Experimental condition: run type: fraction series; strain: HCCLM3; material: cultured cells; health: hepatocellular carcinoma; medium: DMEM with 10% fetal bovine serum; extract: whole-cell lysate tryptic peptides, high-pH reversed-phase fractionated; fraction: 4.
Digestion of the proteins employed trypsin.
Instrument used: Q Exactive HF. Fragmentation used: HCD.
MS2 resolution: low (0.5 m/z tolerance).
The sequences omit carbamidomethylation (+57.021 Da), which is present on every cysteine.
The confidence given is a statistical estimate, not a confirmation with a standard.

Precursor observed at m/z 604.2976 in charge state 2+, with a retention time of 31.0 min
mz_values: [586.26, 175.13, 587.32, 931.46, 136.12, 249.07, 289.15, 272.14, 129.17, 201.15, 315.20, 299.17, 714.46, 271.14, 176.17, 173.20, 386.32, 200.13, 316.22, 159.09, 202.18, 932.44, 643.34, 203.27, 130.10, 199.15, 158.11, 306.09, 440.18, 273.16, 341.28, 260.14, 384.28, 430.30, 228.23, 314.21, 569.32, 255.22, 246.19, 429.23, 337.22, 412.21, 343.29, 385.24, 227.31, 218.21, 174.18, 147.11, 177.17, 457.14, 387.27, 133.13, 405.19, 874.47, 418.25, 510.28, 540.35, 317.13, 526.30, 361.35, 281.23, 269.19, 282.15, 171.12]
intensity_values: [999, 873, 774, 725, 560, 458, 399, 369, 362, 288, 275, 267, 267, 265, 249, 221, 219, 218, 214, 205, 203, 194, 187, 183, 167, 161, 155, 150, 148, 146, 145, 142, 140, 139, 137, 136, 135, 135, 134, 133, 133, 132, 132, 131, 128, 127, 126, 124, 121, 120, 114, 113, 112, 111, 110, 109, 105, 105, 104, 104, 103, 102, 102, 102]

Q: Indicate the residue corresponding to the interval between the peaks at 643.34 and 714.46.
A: The peaks are 71.12 apart, matching alanine (A) with residue mass 71.04.

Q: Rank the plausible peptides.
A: YLGCASVNAPR (almost certain)

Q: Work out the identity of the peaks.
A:
y1: 175.13
y2: 272.14
y3: 343.29
y6: 643.34
y7: 714.46
y8: 874.47
y9: 931.46
y1-NH3: 158.11
a2: 249.07
y9 13C: 932.44

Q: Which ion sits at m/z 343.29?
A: The annotation at m/z 343.29 is y3, which stands for the last 3 residues (APR), charge 1+.

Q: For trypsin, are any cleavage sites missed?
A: No missed sites.

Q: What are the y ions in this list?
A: y1, y2, y3, y6, y7, y8 and y9.